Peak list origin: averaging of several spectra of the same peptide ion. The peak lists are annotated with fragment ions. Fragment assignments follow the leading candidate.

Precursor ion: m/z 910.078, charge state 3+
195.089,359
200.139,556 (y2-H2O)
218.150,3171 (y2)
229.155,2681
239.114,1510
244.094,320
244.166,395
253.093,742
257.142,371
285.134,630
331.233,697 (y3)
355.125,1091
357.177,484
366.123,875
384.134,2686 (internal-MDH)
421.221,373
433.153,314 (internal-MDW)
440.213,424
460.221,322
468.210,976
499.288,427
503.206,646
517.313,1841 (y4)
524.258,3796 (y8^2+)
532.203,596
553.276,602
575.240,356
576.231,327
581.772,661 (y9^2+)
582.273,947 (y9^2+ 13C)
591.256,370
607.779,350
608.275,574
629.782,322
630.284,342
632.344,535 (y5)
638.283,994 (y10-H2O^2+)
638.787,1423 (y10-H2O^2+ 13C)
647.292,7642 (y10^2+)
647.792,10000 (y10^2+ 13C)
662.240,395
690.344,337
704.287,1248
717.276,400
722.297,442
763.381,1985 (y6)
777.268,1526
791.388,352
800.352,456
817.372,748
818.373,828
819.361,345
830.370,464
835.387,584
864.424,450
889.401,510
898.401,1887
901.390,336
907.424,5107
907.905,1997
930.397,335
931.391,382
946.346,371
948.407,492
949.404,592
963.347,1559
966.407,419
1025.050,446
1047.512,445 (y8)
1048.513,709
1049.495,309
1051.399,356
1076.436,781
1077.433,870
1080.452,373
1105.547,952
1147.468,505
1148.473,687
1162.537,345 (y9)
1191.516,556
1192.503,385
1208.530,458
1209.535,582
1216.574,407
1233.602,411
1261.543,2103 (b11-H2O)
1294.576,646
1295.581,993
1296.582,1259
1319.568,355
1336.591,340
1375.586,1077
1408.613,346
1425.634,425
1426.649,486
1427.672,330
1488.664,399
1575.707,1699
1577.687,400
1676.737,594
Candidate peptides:
1) GDLLNYDEVMERMDHFMDWLAK (confidence 0.90)
Chemical formula: C120H178N30O37S3 | Theoretical neutral mass: 2727.2131 Da | Share of listed intensity explained: 41% | Bonds covered: 8 of 21 | Order taken from the database: G1-R12, H15-F16, A21-K22

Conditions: Sample organism: Escherichia coli. For these spectra the fragmentation method was HCD.